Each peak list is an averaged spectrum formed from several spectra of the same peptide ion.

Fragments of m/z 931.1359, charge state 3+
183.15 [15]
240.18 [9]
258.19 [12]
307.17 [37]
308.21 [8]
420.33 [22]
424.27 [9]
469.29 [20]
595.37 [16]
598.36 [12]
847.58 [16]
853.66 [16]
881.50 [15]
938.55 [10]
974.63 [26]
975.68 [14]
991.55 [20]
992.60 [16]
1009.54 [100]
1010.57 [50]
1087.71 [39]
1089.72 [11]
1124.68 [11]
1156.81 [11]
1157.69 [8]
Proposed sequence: HTLAGDGEVEPNQEQVLQIALEIC[Carbamidomethyl]K
How sure: 0.90
Molecular formula: C119H195N33O42S
Share of listed intensity explained: 64%
Bond coverage: 7 of 24
Order taken from the database: H1-G5, G7-E10, P11-V16, Q18-E22, C24-K25
Ion assignments:
| m/z | ion |
|---|---|
| 307.17 | y(2) |
| 420.33 | y(3) |
| 974.63 | y(8) |
| 1087.71 | y(9) |
| 1156.81 | y(20)++ |
| 595.37 | b(6) |
| 1009.54 | b(10) |
| 991.55 | b(10)-H2O |
| 975.68 | y(8) M+1 |
| 1010.57 | b(10) M+1 |

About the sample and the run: Taxonomy: Zea mays. Fragmentation was carried out by HCD. Fragment m/z values are accurate only to about 0.5.